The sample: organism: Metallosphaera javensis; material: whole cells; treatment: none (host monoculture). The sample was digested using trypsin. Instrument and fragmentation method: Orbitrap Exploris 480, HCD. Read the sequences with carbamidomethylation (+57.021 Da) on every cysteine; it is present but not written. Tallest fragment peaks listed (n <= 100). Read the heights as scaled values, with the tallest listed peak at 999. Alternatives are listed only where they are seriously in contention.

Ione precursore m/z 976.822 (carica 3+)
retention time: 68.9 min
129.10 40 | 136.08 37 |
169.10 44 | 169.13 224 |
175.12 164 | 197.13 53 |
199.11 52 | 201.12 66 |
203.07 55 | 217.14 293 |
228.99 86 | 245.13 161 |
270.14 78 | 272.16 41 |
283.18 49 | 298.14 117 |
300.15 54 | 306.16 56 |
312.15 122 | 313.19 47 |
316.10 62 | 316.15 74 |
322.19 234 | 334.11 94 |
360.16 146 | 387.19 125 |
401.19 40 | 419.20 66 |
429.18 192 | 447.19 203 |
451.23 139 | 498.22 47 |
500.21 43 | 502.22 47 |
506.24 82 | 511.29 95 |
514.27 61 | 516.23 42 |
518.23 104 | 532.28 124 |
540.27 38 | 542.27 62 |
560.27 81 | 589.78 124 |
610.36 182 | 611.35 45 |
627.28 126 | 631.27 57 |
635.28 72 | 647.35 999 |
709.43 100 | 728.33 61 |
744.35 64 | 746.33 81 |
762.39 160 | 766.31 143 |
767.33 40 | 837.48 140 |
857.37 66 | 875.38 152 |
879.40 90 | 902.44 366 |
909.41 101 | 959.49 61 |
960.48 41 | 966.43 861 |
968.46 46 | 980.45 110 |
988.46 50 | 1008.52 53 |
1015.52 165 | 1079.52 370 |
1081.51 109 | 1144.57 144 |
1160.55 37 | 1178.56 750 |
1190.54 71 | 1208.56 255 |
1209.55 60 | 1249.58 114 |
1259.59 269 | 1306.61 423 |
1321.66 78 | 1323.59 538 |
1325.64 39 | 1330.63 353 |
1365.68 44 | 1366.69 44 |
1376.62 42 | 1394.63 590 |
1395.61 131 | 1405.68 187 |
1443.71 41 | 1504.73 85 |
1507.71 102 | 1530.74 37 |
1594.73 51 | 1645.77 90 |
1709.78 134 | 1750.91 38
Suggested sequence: VSTPVN(deam)WEPGKEVVVGAPTTLMEAEMR - fair
Fragment ions: 169.10 (b2-18); 175.12 (y1); 270.14 (b3-18); 283.18 (internal PGK); 300.15 (internal PTT); 306.16 (y2); 312.15 (internal PVN(deam)); 506.24 (y4); 511.29 (internal PGKEV); 589.78 (y10(2+)); 610.36 (internal PGKEVV); 627.28 (internal PVN(deam)WE); 635.28 (y5); 762.39 (b14(2+)); 766.31 (y6); 879.40 (y7); 959.49 (y18(2+)); 980.45 (y8); 1081.51 (y9); 1160.55 (y10-18); 1178.56 (y10); 1249.58 (y11); 1306.61 (y12); 1325.64 (b12); 1405.68 (y13); 1750.91 (b17)